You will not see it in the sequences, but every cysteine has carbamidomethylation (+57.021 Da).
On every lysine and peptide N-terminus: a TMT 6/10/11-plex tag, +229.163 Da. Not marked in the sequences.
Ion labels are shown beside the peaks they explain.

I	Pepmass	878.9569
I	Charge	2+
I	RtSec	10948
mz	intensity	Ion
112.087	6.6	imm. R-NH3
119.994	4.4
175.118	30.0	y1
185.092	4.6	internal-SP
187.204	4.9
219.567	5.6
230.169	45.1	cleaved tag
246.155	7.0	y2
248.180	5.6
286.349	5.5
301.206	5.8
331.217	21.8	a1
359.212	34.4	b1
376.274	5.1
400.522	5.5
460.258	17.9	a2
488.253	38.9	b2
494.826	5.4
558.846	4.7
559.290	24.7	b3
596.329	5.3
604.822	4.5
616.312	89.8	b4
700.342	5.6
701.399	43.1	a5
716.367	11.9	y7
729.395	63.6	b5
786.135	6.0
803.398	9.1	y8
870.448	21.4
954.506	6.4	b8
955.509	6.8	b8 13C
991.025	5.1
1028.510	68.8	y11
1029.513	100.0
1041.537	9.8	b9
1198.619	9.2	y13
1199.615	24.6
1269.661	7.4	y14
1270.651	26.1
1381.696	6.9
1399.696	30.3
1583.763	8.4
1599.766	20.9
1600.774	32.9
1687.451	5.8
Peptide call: EEAGLPGASPSATNAR - almost certain
Modifications: only the fixed ones; Molecular formula: C70[13C]4H122N21[15N]O27; Theoretical neutral mass: 1755.8954 Da; Explained intensity: 61%; Backbone bonds with an ion: 9 of 15; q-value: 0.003; Protein's organism: Chlamydomonas reinhardtii; Measured neutral mass: 1755.899 Da

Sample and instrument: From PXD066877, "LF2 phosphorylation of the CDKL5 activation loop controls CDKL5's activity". Source organism: Chlamydomonas reinhardtii. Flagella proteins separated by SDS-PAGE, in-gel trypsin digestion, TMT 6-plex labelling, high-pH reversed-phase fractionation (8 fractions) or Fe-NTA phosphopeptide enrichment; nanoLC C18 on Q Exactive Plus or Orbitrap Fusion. Recorded for this sample: method: TMT 6-plex, Q Exactive Plus. The proteins underwent trypsin digestion. Precursors were fragmented using HCD.